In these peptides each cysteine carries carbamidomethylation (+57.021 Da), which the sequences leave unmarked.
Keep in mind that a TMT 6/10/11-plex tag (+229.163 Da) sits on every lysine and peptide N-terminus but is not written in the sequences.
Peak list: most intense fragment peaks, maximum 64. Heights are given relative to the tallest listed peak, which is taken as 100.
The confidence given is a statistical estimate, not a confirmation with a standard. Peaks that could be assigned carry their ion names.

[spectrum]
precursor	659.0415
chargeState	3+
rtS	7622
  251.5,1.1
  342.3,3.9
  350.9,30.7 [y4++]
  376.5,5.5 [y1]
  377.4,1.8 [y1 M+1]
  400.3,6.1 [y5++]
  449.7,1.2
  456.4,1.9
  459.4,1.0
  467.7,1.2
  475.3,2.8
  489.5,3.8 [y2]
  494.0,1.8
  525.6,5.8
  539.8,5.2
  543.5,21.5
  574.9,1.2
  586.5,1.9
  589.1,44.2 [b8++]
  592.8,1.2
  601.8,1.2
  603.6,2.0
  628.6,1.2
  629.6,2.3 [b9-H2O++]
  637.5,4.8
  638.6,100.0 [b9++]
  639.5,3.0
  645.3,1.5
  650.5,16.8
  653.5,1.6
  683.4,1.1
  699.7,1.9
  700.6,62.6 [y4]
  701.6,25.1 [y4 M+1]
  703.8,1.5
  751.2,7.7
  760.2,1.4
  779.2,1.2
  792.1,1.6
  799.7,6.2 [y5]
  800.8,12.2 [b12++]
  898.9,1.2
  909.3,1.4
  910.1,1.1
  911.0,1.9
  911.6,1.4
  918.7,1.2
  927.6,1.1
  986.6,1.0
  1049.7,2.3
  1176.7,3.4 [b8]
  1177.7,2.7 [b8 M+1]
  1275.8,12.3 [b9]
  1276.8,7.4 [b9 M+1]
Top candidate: LLTACECVVPNLK
Match probability: 99%
Mods: only the fixed ones
Calculated monoisotopic mass: 1974.1048 Da
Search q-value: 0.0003
Protein: Titin (Ttn, A2ASS6)
Position in protein: 17549-17561
Observed mass: 1974.103 Da
Order not shown by the fragments: L1-V8, P10-N11

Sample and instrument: The sample is from Mus musculus. Recorded for this sample: strain: Diversity Outbred; material: heart; mixed in run: 10 mice of ages 6, 12 and 18 months, both sexes. The protease here was trypsin. Fragmentation by CID; spectra measured on Orbitrap Fusion. Low-resolution MS/MS; allow 0.5 m/z on fragment masses.